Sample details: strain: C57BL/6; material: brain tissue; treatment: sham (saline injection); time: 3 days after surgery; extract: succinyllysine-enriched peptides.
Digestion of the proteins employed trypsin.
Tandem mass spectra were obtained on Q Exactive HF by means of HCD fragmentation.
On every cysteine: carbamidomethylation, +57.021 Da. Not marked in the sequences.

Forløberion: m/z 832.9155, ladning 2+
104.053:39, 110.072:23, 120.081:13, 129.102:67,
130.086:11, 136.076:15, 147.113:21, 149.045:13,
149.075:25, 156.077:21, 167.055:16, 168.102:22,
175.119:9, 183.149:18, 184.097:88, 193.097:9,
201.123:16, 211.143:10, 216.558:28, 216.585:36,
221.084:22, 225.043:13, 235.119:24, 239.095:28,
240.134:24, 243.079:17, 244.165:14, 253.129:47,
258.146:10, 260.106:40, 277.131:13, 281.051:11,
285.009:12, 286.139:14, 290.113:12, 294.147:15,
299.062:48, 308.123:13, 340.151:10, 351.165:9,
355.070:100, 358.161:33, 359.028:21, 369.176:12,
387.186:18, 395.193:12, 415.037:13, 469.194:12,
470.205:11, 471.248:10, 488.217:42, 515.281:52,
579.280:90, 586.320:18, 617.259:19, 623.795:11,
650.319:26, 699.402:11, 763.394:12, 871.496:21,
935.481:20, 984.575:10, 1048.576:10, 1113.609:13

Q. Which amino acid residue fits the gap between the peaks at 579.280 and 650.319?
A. The two peaks differ by 71.039; this matches alanine (A), residue mass 71.037.

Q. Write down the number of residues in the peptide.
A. Peptide length = 14 residues.

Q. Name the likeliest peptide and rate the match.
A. {"MQK[Succinyl]EITALAPSTM[Oxidation]K": 0.99}

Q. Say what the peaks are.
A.
  147.113 y1
  294.147 y2
  395.193 y3
  579.280 y5
  650.319 y6
  763.394 y7
  935.481 y9
  1048.576 y10
  260.106 b2
  488.217 b3
  617.259 b4
  129.102 y1-H2O
  130.086 y1-NH3
  515.281 y5-CH4SO
  586.320 y6-CH4SO
  699.402 y7-CH4SO
  984.575 y10-CH4SO
  1113.609 y11-CH4SO
  243.079 b2-NH3
  470.205 b3-H2O
  286.139 PST internal
  104.053 imm M

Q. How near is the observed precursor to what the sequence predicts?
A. That is an error of +0.2 ppm, since the calculated m/z is 832.9153.

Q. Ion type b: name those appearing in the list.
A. b2, b3 and b4.

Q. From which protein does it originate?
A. Actin, cytoplasmic 2 (Actg1, P63260), residues 313 to 326 (not unique: other genes encoding it, 5).